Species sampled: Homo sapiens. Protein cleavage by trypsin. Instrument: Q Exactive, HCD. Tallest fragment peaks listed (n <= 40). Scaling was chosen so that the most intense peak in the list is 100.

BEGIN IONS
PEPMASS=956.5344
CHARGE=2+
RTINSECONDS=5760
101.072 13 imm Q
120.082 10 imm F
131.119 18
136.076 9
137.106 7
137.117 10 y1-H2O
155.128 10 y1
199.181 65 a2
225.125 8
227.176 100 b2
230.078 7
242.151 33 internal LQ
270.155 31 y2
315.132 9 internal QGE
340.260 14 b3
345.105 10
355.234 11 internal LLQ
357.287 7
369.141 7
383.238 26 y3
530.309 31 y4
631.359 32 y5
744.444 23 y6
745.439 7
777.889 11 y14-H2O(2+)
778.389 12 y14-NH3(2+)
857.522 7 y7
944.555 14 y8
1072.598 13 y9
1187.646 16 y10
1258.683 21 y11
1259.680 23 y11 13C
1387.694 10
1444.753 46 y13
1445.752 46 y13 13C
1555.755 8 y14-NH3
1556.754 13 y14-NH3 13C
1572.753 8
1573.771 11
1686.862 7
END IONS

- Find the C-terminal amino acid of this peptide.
  Residue: lysine (K).

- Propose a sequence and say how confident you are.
    LLLQGEADQSLLTFIDK[Label:13C(6)15N(2)] [99%]

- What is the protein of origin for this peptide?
  DNA-dependent protein kinase catalytic subunit (PRKDC, P78527), residues 3051 to 3067.

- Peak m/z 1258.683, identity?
  The ion y11 gives the peak at m/z 1258.683; it corresponds to the last 11 residues (ADQSLLTFIDK), charge 1+.

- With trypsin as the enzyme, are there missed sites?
  Missed cleavages: none.

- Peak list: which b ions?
  b2 and b3.